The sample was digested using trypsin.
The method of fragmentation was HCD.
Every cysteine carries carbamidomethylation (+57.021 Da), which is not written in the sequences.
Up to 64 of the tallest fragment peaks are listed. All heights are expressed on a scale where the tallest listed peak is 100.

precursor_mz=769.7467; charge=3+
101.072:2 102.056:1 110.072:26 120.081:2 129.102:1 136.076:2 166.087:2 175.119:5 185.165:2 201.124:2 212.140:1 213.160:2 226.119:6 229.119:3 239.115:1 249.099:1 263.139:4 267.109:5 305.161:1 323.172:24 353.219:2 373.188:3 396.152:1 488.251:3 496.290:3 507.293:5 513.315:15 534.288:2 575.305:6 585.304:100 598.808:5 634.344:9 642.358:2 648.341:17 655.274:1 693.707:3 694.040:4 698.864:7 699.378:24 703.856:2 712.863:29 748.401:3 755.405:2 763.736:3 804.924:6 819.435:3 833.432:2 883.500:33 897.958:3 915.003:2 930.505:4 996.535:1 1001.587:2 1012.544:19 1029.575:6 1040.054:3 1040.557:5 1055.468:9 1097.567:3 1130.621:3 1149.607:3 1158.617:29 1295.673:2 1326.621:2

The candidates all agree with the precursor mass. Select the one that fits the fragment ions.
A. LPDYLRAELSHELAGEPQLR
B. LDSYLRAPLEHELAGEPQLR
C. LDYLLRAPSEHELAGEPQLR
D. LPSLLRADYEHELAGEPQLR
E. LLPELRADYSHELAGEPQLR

Final answer: B, LDSYLRAPLEHELAGEPQLR.

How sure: confident
Identified fragments: y8 = 883.500, b12++ = 712.863, b10 = 1158.617, imm H = 110.072, y6 = 699.378, y9 = 1012.544, b11++ = 648.341, y4 = 513.315, y10++ = 575.305, b14++ = 804.924, b9 = 1029.575, internal PQ = 226.119, internal EH = 267.109, y1 = 175.119, y18++ iso1 = 1040.557, y18+++ iso1 = 694.040, y19++ = 1097.567, precursor-H2O+++ = 763.736, b7 = 819.435, y18++ = 1040.054, a10 = 1130.621, b2 = 229.119, b16++ = 897.958, b6 = 748.401, y10 = 1149.607, y4-NH3 = 496.290, y18+++ = 693.707, y16++ = 915.003, b12-H2O++ = 703.856, b11 = 1295.673, a2 = 201.124, imm Q = 101.072, y5 = 642.358, imm Y = 136.076, b15++ = 833.432, y17++ = 996.535, internal EHE = 396.152, internal EH-H2O = 249.099, internal EH-CO = 239.115, imm E = 102.056